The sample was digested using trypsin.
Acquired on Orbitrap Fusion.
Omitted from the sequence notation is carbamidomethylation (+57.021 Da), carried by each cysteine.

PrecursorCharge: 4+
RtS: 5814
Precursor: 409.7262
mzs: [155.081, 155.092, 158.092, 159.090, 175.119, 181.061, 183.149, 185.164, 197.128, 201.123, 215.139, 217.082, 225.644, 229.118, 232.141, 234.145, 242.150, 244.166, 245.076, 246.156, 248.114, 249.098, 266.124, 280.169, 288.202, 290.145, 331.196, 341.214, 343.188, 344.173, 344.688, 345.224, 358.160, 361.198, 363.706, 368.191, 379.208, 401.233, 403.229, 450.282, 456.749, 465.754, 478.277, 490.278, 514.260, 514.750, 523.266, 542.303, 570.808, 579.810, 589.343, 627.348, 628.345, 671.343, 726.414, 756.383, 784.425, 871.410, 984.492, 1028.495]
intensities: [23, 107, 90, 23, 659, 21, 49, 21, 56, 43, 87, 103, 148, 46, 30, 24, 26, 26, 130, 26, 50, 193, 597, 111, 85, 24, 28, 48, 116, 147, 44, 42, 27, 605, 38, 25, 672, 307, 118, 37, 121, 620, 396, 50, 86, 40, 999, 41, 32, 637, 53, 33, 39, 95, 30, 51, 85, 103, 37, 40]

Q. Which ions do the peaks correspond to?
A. 175.119: y1, 290.145: y2, 403.229: y3, 280.169: y4 2+, 344.688: y5 2+, 401.233: y6 2+, 465.754: y7 2+, 523.266: y8 2+, 579.810: y9 2+, 266.124: b2, 379.208: b3, 478.277: b4, 158.092: y1-NH3, 542.303: y4-NH3, 671.343: y5-NH3, 784.425: y6-NH3, 456.749: y7-H2O 2+, 1028.495: y8-NH3, 514.260: y8-H2O 2+, 514.750: y8-NH3 2+, 570.808: y9-H2O 2+, 248.114: b2-H2O, 249.098: b2-NH3, 361.198: b3-H2O, 450.282: a4, 201.123: internal-ID-CO, 217.082: internal-DE-CO, 229.118: internal-ID, 242.150: internal-QL, 245.076: internal-DE, 358.160: internal-IDE

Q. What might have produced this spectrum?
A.
1) HQLVIDELERLDR - 0.99

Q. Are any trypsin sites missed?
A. 1, on the C-terminal side of R10.

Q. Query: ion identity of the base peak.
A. That's y8 2+ at m/z 523.266, in other words the last 8 residues (DELERLDR), charge 2+.

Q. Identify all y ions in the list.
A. y1, y2, y3, y4, y5, y6, y7, y8 and y9.

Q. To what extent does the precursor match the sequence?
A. m/z (calc) = 409.7258; error = +1.0 ppm.